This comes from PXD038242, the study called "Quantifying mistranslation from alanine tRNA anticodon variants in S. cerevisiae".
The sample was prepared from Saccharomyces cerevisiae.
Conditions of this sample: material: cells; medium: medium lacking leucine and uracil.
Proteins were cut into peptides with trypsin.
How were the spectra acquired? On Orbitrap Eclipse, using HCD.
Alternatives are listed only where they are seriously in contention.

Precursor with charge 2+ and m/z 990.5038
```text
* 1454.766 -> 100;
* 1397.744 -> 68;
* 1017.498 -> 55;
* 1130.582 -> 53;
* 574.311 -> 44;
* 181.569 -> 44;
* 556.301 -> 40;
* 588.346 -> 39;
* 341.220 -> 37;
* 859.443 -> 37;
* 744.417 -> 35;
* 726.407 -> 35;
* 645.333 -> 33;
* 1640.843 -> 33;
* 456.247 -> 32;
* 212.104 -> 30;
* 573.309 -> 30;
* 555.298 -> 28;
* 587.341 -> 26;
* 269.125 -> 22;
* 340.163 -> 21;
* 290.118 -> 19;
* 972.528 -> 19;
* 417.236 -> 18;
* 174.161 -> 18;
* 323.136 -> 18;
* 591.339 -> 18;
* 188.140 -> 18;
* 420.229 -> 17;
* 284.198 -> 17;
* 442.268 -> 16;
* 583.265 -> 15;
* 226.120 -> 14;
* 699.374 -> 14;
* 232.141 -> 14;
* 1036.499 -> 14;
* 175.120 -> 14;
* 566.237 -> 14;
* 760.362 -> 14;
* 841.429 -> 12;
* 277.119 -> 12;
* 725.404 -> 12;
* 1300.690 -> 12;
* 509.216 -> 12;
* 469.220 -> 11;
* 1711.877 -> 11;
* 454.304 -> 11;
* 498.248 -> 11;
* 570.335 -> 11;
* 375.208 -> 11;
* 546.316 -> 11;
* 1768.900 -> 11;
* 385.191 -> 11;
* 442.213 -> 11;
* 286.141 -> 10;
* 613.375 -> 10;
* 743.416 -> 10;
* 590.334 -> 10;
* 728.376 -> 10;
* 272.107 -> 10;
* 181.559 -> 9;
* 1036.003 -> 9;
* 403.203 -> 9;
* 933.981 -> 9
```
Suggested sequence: NPGAWGPGIISK[Acetyl]DK[Acetyl]NEGR (fairly high)
Modified residues: acetylation on K12 and acetylation on K14; Molecular formula: C86H134N26O28; Intensity explained: 46%; Backbone bonds with an ion: 12 of 17; Organism: Saccharomyces cerevisiae; Measured neutral mass: 1978.993 Da
Peak assignments: 175.120 y1+, 232.141 y2+, 645.333 y5+, 760.362 y6+, 1017.498 y8+, 1130.582 y9+, 1300.690 y11+, 1397.744 y12+, 699.374 y12++, 1454.766 y13+, 1640.843 y14+, 1711.877 y15+, 1768.900 y16+, 212.104 b2+, 269.125 b3+, 340.163 b4+, 583.265 b6+, 323.136 b4-NH3+, 509.216 b5-NH3+, 566.237 b6-NH3+, 226.120 int PGA, 284.198 int GII, 286.141 int K[Acetyl]D, 456.247 int K[Acetyl]DK[Acetyl], 469.220 int PGAWG